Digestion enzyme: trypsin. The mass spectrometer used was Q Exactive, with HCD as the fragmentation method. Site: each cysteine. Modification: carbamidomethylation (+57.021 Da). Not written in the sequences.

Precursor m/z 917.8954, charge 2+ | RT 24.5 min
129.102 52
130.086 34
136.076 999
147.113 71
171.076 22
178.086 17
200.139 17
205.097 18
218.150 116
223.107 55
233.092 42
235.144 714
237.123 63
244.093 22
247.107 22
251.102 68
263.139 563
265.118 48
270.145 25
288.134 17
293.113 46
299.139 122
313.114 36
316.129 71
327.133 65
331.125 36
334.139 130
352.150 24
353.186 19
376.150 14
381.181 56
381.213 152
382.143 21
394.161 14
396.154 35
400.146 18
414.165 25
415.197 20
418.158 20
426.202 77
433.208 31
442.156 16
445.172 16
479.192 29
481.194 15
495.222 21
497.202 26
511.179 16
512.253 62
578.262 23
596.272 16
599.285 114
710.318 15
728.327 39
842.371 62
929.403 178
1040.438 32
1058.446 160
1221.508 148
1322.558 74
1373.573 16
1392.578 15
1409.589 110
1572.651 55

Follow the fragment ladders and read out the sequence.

Neutral mass 1833.776 Da (precursor m/z 917.8954, 2+).

Series: y; read from: C-terminus; start: water plus a proton (19.018):
y1 147.113: +128.095 = K
y2 218.150: +71.037 = A
y3 381.213: +163.063 = Y
y4 512.253: +131.040 = M
y5 599.285: +87.032 = S
y6 728.327: +129.042 = E
y7 842.371: +114.044 = N
y8 929.403: +87.032 = S
y9 1058.446: +129.043 = E
y10 1221.508: +163.062 = Y
y11 1322.558: +101.050 = T
y12 1409.589: +87.031 = S
y13 1572.651: +163.062 = Y
What remains between the final y ion and the whole peptide (MH+)? 262.13 = a gap that fits V + Y (order open)

We read the b series from the N-terminus, starting from a proton (1.007):
b2 263.139: +262.132 = a gap that fits V + Y (order open)
b3 426.202: +163.063 = Y

Combined: [gap 262.132]YSTYESNESMYAK. These steps give only the mass of each gap.

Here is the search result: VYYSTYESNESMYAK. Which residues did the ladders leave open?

Gap 262.132 -> VY (262.132)
Calculated mass 1833.777 Da; observed 1833.776 Da.

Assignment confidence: confident
Assigned peaks:
136.076	immonium Y
235.144	a2
263.139	b2
929.403	y8
1058.446	y9
381.213	y3
1221.508	y10
334.139	internal-YST-H2O
299.139	internal-YY-CO
218.150	y2
599.285	y5
1409.589	y12
426.202	b3
1322.558	y11
147.113	y1
251.102	internal-YS
327.133	internal-YY
237.123	internal-TY-CO
842.371	y7
512.253	y4
1572.651	y13
223.107	internal-YS-CO
129.102	y1-H2O
265.118	internal-TY
293.113	internal-YE
233.092	internal-YS-H2O
728.327	y6
331.125	internal-ESN
313.114	internal-ESN-H2O
396.154	internal-YYS-H2O
130.086	y1-NH3
1040.438	y9-H2O
414.165	internal-YYS
352.150	internal-YST
247.107	internal-TY-H2O
244.093	internal-NE
382.143	internal-SMY
495.222	b4-H2O
418.158	internal-SNES
200.139	y2-H2O
596.272	b5-H2O
710.318	y6-H2O
481.194	internal-STYE
376.150	internal-TYE-H2O
394.161	internal-TYE